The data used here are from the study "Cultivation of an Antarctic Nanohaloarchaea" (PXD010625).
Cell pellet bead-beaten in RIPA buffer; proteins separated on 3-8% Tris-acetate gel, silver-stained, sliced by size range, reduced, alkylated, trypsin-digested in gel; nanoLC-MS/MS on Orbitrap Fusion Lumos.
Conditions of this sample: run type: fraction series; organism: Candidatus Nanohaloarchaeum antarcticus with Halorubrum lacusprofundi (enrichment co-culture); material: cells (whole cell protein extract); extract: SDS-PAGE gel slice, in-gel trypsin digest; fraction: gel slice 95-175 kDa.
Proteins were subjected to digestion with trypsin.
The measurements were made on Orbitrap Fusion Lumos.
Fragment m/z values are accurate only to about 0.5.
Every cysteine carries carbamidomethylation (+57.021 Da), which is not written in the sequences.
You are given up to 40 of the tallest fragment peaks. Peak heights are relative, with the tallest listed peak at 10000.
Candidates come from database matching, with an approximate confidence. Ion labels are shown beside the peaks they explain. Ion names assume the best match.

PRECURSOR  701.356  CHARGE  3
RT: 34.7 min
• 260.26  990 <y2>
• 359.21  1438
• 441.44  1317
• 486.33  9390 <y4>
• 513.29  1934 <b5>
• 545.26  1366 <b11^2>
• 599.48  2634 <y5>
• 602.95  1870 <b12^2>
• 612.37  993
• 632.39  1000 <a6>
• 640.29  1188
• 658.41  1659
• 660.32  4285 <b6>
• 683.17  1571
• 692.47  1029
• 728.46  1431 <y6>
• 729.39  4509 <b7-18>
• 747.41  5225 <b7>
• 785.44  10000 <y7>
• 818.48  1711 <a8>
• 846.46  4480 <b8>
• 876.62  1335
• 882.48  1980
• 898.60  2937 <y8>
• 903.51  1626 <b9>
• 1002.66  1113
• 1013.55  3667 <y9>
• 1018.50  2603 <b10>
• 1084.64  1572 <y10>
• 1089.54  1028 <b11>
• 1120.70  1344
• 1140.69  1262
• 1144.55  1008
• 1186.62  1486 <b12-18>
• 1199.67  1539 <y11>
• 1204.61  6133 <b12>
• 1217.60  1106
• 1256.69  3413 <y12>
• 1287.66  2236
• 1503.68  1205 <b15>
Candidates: {"NRGNAFSVGDADLGEIPELK": "99%"}
Bond coverage: 13 of 19 | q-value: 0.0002 | Observed mass: 2101.046 Da